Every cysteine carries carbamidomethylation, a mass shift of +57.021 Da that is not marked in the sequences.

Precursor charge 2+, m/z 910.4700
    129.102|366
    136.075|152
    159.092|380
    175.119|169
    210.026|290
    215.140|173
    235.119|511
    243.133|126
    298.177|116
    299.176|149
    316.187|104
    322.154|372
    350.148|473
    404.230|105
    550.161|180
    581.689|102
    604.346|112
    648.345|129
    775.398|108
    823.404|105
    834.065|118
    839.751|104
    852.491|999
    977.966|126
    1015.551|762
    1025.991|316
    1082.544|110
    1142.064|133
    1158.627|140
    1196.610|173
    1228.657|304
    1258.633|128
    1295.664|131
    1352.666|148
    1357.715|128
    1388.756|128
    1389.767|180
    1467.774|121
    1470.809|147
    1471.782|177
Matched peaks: y1 (175.119), y7 (852.491), y8 (1015.551), y10 (1228.657), y11 (1357.715), y12 (1470.809), b2 (350.148), a2 (322.154), int(LE-CO) (215.140), int(LE) (243.133), imm. Y (136.075), imm. W (159.092)
Leading candidate: WYLENVYPQLEIPR, probability 0.90
Molecular formula: C87H126N20O23
Calculated monoisotopic mass: 1818.9305 Da
Precursor error: -2.8 ppm
Intensity explained: 48%
Bonds covered: 6 of 13
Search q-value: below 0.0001
From protein: Polypeptide N-acetylgalactosaminyltransferase 4 (gly-4, Q8I136)
Measured neutral mass: 1818.925 Da

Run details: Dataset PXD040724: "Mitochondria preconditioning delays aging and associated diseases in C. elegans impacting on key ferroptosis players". organism=Caenorhabditis elegans. Recorded for this sample: material: whole worms; extract: tryptic digest of worm lysate. The digestion used trypsin. The instrument was Q Exactive.